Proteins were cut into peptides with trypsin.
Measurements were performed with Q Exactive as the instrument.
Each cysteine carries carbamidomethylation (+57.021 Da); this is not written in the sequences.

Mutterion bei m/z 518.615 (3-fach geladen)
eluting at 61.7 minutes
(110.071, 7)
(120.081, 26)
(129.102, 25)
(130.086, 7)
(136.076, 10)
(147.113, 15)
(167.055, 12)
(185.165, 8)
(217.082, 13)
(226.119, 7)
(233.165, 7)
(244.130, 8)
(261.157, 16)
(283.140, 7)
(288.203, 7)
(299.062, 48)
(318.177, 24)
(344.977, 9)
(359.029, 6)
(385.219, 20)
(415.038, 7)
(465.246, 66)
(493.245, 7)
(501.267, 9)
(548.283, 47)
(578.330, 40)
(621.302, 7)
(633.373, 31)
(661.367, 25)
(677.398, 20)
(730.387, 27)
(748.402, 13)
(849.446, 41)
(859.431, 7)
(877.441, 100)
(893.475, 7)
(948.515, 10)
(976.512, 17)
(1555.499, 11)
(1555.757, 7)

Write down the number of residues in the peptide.
Residue count: 13.

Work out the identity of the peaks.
{"y1 +K": 147.113, "y2 +N": 261.157, "y3 +G": 318.177, "y4 +F": 465.246, "y5 +I": 578.330, "y6 +V": 677.398, "y8 +SE": 893.475, "b3 +IRD": 385.219, "b4 +Y": 548.283, "b5 +I": 661.367, "b6 +S": 748.402, "b7 +E": 877.441, "b8 +V": 976.512, "y1-18": 129.102, "y1-17": 130.086, "y2-17": 244.130, "b6-18": 730.387, "b7-18": 859.431, "a5": 633.373, "a7": 849.446, "a8": 948.515, "internal SE": 217.082, "Imm-F": 120.081, "Imm-Y": 136.076}

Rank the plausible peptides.
  IRDYISEVIFGNK - firm

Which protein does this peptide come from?
AAA family ATPase (FUT82_08665, A0AAE6ITI1, Treponema phagedenis), residues 61 to 73 (shared; other genes: 2).

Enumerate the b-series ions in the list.
b3, b4, b5, b6, b7 and b8.